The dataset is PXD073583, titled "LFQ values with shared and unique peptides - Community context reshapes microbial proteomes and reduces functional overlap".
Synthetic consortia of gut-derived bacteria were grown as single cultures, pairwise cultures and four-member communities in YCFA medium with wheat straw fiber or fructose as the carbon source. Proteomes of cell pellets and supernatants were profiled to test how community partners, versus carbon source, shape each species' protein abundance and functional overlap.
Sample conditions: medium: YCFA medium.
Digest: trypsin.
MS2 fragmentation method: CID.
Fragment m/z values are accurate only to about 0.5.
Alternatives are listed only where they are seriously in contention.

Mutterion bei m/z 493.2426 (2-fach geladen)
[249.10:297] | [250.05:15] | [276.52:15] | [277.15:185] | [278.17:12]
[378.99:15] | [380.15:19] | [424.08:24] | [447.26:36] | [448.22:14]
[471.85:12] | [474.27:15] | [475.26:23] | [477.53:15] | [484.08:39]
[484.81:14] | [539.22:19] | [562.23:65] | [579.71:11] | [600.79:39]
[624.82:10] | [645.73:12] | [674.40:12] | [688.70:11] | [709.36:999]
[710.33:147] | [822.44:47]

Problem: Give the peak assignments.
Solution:
447.26 → y4
562.23 → y5
709.36 → y6
822.44 → y7
277.15 → b2
424.08 → b3
539.22 → b4
249.10 → a2
448.22 → y4 iso1
710.33 → y6 iso1

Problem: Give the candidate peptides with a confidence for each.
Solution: YLFDGGWK
Conf.: firm, 99%
Also possible: none in contention

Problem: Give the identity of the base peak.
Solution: m/z 709.36 corresponds to y6, i.e. the last 6 residues (FDGGWK), charge 1+.